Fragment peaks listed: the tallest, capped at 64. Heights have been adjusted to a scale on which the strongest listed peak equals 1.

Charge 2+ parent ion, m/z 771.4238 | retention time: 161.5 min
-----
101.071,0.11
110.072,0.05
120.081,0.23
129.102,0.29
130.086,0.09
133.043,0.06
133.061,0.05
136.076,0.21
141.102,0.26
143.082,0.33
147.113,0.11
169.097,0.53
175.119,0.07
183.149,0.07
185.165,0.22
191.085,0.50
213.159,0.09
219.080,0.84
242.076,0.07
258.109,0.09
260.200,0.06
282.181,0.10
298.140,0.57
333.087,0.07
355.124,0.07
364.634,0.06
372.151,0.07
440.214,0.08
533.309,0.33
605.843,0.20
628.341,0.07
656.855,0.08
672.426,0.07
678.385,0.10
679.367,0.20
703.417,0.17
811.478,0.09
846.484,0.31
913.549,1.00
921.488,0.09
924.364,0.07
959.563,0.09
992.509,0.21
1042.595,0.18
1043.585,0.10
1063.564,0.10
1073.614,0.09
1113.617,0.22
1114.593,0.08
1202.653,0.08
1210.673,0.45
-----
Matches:
1) SMLPAEPIAVWTVK (0.99)
PTMs: none
Elemental formula: C72H116N16O19S
Explained intensity: 60%
Observed mass: 1540.833 Da
Assignments:
-----
101.071,0.11 <?>
110.072,0.05 <?>
120.081,0.23 <?>
129.102,0.29 <y1-H2O>
130.086,0.09 <y1-NH3>
133.043,0.06 <?>
133.061,0.05 <?>
136.076,0.21 <?>
141.102,0.26 <PA-CO internal>
143.082,0.33 <?>
147.113,0.11 <y1>
169.097,0.53 <PA internal>
175.119,0.07 <?>
183.149,0.07 <?>
185.165,0.22 <?>
191.085,0.50 <a2>
213.159,0.09 <?>
219.080,0.84 <b2>
242.076,0.07 <?>
258.109,0.09 <?>
260.200,0.06 <?>
282.181,0.10 <LPA internal>
298.140,0.57 <PAE internal>
333.087,0.07 <?>
355.124,0.07 <?>
364.634,0.06 <?>
372.151,0.07 <?>
440.214,0.08 <?>
533.309,0.33 <y4>
605.843,0.20 <y11^2>
628.341,0.07 <?>
656.855,0.08 <?>
672.426,0.07 <?>
678.385,0.10 <?>
679.367,0.20 <?>
703.417,0.17 <y6>
811.478,0.09 <?>
846.484,0.31 <?>
913.549,1.00 <y8>
921.488,0.09 <?>
924.364,0.07 <?>
959.563,0.09 <?>
992.509,0.21 <?>
1042.595,0.18 <y9>
1043.585,0.10 <?>
1063.564,0.10 <?>
1073.614,0.09 <?>
1113.617,0.22 <y10>
1114.593,0.08 <?>
1202.653,0.08 <?>
1210.673,0.45 <y11>
-----

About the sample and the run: Proteins were proteolysed with trypsin. Instrument: Q Exactive.